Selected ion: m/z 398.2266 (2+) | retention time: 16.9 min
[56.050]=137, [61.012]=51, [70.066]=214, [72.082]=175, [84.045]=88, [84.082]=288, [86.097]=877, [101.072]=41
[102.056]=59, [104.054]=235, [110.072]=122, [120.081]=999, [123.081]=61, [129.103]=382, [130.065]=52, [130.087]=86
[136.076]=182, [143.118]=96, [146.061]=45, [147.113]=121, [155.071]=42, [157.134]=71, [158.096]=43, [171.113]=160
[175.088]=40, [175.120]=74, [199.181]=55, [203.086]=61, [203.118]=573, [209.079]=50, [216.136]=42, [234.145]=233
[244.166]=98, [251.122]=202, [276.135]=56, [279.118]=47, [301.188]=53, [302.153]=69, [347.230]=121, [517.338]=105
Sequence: FMAVLSK (95%)
PTMs: none
Mass error: +3.3 ppm
Intensity explained: 66%
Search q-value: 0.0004
Organism: Nitrospira moscoviensis
Measured neutral mass: 794.439 Da
Residues whose order the peaks leave open: F1-M2, A3-V4
Peak identities:
[56.050]=137 <?>, [61.012]=51 <?>, [70.066]=214 <?>, [72.082]=175 <immonium V>, [84.045]=88 <?>, [84.082]=288 <immonium K-NH3>, [86.097]=877 <immonium L/I>, [101.072]=41 <?>
[102.056]=59 <?>, [104.054]=235 <immonium M>, [110.072]=122 <?>, [120.081]=999 <immonium F>, [123.081]=61 <?>, [129.103]=382 <y1-H2O+>, [130.065]=52 <?>, [130.087]=86 <y1-NH3+>
[136.076]=182 <?>, [143.118]=96 <internal AV-CO>, [146.061]=45 <?>, [147.113]=121 <y1+>, [155.071]=42 <?>, [157.134]=71 <?>, [158.096]=43 <?>, [171.113]=160 <internal AV>
[175.088]=40 <?>, [175.120]=74 <?>, [199.181]=55 <?>, [203.086]=61 <internal MA>, [203.118]=573 <?>, [209.079]=50 <?>, [216.136]=42 <y2-H2O+>, [234.145]=233 <y2+>
[244.166]=98 <?>, [251.122]=202 <a2+>, [276.135]=56 <?>, [279.118]=47 <b2+>, [301.188]=53 <?>, [302.153]=69 <internal MAV>, [347.230]=121 <y3+>, [517.338]=105 <y5+>

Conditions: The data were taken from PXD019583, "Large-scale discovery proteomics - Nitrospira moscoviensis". The material is from Nitrospira moscoviensis. Sample details: strain: M-1; genome: NZ_CP011801.1; material: cells; medium: NOB mineral salts medium with nitrite; setting: membrane bioreactor, steady state; extract: membrane protein fraction (DDM solubilised). The protease here was trypsin. Instrument | Q Exactive.